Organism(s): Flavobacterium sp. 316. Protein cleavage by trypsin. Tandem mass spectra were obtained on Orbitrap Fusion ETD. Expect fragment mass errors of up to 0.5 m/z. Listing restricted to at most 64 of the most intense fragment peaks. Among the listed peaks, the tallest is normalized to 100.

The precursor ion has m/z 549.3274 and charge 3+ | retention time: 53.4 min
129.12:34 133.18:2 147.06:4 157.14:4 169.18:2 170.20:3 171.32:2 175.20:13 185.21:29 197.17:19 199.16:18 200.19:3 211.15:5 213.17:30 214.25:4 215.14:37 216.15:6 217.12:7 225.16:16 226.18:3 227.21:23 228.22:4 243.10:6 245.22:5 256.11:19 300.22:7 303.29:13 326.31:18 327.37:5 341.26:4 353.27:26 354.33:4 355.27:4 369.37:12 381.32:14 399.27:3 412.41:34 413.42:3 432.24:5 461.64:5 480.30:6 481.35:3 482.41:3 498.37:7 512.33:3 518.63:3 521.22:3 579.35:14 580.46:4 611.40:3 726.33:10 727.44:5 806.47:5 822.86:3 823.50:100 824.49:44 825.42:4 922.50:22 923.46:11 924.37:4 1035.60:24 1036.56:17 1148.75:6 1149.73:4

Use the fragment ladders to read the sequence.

The precursor sits at m/z 549.3274 with charge 3+, so the neutral mass is 1644.960 Da.

y series read C-terminus first; origin at water plus a proton (19.018):
y1 175.20: +156.18 = R
y2 303.29: +128.09 = K/Q
y3 432.24: +128.95 = E
y4 579.35: +147.11 = F
y5 726.33: +146.98 = F
y6 823.50: +97.17 = P
y7 922.50: +99.00 = V
y8 1035.60: +113.10 = L/I
y9 1148.75: +113.15 = L/I
From the last y ion up to MH+: 497.22 = residues left unassigned

b ladder, read from the N-terminal end, beginning with a proton (1.007):
b2 243.10: +242.09 = a gap, perhaps E + L/I, or K/Q + N
b3 300.22: +57.12 = G
b4 399.27: +99.05 = V
b5 498.37: +99.10 = V
b6 611.40: +113.03 = L/I

So far the sequence reads <242.09>GVVLLVPFFE(K/Q)R, with masses in place of the unread parts. L is written for L/I.

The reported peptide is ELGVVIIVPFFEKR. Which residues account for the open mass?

242.09 Da is EL, whose residues add up to 242.127.
Calculated mass 1644.960 Da; observed 1644.960 Da.

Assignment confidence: high
Assigned peaks:
mz,ion
157.14,y1-H2O
175.20,y1
215.14,a2
225.16,b2-H2O
243.10,b2
300.22,b3
303.29,y2
381.32,b4-H2O
399.27,b4
412.41,b8^2
432.24,y3
480.30,b5-H2O
481.35,b5-H2O iso1
498.37,b5
579.35,y4
580.46,y4 iso1
611.40,b6
726.33,y5
806.47,y6-NH3
823.50,y6
824.49,y6 iso1
922.50,y7
923.46,y7 iso1
1035.60,y8
1036.56,y8 iso1
1148.75,y9
1149.73,y9 iso1